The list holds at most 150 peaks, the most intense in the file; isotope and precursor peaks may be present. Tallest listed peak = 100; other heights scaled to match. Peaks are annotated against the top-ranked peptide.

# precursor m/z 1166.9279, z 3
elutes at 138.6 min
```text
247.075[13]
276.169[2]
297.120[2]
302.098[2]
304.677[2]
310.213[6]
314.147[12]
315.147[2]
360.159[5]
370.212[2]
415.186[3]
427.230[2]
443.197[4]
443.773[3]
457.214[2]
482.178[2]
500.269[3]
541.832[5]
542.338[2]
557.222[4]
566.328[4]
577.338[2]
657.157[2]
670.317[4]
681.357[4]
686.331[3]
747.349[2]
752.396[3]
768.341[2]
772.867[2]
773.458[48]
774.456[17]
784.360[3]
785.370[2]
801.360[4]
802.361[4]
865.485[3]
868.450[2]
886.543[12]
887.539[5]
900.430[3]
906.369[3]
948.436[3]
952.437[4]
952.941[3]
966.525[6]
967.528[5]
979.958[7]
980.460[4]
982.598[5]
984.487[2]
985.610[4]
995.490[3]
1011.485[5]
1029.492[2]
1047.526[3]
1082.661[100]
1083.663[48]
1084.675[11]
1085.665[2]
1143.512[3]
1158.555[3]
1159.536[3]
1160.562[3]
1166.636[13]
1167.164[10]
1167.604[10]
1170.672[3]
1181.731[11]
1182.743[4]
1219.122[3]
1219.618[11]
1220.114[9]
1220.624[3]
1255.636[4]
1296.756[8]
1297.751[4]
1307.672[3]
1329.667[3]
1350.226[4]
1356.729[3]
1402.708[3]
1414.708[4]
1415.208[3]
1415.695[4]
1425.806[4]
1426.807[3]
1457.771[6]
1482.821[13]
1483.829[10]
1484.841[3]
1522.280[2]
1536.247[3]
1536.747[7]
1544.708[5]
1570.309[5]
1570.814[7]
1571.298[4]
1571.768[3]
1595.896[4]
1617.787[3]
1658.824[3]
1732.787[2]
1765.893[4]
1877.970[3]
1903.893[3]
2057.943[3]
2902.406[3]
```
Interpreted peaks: 276.169 y_2 +TR; 577.338 y_5 +STI; 773.458 y_7 +PV; 886.543 y_8 +I; 443.773 y_8(2+); 985.610 y_9 +V; 1082.661 y_10 +P; 541.832 y_10(2+); 1181.731 y_11 +V; 1296.756 y_12 +D; 1425.806 y_13 +E; 1482.821 y_14 +G; 1595.896 y_15 +I; 1570.309 y_28(2+); 247.075 b_2 +MD; 360.159 b_3 +L; 457.214 b_4 +P; 801.360 b_7 +ESQ; 1143.512 b_10 +DNL; 1903.893 b_16; 952.437 b_16(2+); 1159.536 b_20(2+); 302.098 internal GED; 310.213 internal PVI; 415.186 internal IGED; 557.222 internal PESQD; 542.338 y_10(2+) M+1; 774.456 y_7 M+1; 802.361 b_7 M+1; 887.539 y_8 M+1; 952.941 b_16(2+) M+1; 1083.663 y_10 M+1; 1084.675 y_10 M+2; 1182.743 y_11 M+1; 1297.751 y_12 M+1; 1426.807 y_13 M+1; 1483.829 y_14 M+1; 1484.841 y_14 M+2; 1570.814 y_28(2+) M+1
Matches: {"MDLPESQDNLNLFKEEIGEDVPVIPVSTITR": "secure"}
Monoisotopic mass: 3497.7600 Da; Mass error: +0.5 ppm; Bond coverage: 16 of 30; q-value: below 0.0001; Protein: GTPase Obg (obg, Q99TK9); Position in protein: 284-314; Species: Staphylococcus aureus; Residues the ladder does not order: M1-D2, E5-Q7, D8-L10, N11-E16, P25-V26, S27-I29, T30-R31
Another precursor seems to contribute: GQQINEGDFAPDFTVLDNDLNQVTLADYAGKK, 3+, precursor 1166.24. Ions: 314.147 b_3; 427.230 b_4; 670.317 b_6; 681.357 y_6; 752.396 y_7; 865.485 y_8; 966.525 y_9; 1877.970 y_17

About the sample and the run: The sample was taken from Staphylococcus aureus. The study examines how the atypical small RNA RsaC of Staphylococcus aureus controls the oxidative stress response, manganese import and nutritional immunity. Label-free proteomics compared cytoplasmic proteins of tested strains grown for 6 h in BHI or in manganese-depleted (chelex-treated) BHI with or without added MnCl2. Sample details: material: cytoplasmic proteins; method: label-free nanoLC-MS/MS. Digestion protease: trypsin.